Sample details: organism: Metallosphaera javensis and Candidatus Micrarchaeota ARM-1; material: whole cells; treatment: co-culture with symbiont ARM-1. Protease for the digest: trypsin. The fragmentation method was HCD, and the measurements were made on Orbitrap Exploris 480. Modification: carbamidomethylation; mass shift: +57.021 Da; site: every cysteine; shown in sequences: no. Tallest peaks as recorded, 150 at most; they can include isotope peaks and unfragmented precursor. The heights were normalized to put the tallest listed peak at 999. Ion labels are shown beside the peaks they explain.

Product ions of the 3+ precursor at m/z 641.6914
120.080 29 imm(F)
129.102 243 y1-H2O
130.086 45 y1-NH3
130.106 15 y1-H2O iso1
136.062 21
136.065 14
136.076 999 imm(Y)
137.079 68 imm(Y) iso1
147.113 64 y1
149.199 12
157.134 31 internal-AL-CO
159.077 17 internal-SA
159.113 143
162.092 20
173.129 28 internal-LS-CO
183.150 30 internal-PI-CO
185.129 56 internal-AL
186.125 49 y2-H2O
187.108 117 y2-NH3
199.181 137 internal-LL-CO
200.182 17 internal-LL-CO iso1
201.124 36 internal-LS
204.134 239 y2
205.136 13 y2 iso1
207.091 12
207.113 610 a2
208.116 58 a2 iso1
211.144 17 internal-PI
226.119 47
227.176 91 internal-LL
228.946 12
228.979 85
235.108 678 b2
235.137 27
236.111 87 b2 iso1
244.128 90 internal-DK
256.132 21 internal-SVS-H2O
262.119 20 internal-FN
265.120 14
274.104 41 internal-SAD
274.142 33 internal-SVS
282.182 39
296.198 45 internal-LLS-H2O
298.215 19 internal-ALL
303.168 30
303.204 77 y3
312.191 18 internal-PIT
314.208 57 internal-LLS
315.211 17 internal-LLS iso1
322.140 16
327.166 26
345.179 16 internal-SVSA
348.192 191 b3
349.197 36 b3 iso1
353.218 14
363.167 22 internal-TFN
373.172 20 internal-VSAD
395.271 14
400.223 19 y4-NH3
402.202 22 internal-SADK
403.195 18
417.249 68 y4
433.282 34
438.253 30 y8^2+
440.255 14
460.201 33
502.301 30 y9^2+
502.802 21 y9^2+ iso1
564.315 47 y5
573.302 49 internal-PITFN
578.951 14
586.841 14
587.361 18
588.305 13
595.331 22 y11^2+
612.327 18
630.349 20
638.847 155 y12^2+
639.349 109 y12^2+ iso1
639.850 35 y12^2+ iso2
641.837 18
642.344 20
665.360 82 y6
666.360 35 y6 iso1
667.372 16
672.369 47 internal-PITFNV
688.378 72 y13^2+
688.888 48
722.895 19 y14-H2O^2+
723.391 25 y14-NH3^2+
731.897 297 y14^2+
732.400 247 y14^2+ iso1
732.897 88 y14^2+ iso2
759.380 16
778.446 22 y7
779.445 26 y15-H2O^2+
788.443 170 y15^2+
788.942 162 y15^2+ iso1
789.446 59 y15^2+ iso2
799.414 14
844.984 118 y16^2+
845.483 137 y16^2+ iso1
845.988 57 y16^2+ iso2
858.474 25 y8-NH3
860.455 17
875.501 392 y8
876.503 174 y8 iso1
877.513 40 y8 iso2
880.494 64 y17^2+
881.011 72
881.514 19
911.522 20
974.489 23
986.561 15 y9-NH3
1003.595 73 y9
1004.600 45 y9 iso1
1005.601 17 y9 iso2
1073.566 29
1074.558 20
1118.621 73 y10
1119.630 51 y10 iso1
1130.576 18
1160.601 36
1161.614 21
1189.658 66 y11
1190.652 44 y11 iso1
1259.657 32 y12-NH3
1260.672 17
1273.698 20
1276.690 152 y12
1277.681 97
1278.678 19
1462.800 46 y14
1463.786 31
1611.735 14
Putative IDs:
1. YALLSVSADKPITFNVGK, high
Calculated monoisotopic mass: 1922.0513 Da
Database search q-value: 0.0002